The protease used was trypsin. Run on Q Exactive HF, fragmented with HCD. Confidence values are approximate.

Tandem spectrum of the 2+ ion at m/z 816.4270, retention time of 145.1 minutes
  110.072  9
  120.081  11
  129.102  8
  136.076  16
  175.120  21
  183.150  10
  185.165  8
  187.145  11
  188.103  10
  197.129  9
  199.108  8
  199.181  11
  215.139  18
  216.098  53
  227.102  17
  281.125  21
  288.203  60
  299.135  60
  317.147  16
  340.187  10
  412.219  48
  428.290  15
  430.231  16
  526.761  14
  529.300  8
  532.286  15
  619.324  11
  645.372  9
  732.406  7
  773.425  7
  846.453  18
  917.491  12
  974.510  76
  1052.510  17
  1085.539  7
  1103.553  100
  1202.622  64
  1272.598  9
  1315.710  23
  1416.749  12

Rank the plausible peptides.
NTTLVEGANLCLDLR
Estimated probability: 99%

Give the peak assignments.
ion	m/z
y1	175.120
int TL-28	187.145
a2	188.103
int TL-18	197.129
int TL	215.139
b2	216.098
y2	288.203
b3-18	299.135
b3	317.147
b4-18	412.219
b4	430.231
b5	529.300
y5	619.324
y6	732.406
y7	846.453
y8	917.491
y9	974.510
y10-18	1085.539
y10	1103.553
y11	1202.622
y12	1315.710
y13	1416.749

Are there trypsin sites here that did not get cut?
Missed sites: 0.

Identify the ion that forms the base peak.
For m/z 1103.553, the assignment is y10: the last 10 residues (EGANLCLDLR), charge 1+.

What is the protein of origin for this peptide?
Neuronal membrane glycoprotein M6-a (GPM6A, P51674), residues 164 to 178.

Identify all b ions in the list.
b2, b3, b4 and b5.